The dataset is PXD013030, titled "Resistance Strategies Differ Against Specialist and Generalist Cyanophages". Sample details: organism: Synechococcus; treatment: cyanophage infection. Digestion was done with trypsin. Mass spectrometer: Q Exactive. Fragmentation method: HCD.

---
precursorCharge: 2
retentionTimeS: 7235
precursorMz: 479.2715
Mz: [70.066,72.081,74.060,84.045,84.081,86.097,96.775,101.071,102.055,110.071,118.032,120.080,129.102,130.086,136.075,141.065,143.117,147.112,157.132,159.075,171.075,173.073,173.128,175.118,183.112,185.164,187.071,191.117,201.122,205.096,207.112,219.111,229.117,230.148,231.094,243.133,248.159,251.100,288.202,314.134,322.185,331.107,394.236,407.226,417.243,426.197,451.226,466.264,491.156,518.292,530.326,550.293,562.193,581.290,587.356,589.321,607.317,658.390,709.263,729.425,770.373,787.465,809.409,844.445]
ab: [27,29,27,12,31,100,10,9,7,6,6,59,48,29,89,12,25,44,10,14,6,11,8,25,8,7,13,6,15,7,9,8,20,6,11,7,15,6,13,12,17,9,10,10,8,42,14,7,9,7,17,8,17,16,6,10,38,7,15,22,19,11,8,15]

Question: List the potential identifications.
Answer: LDAQLEIR
Probability correct: 99%
Runners-up: none in contention

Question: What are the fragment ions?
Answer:
imm(L/I) 86.10
y1 175.12
y6 729.43
b2 229.12
y4 530.33
a2 201.12
y7 844.45
y2 288.20
imm(E-H2O) 84.05
imm(Q) 101.07
y3 417.24
imm(E) 102.06
y5 658.39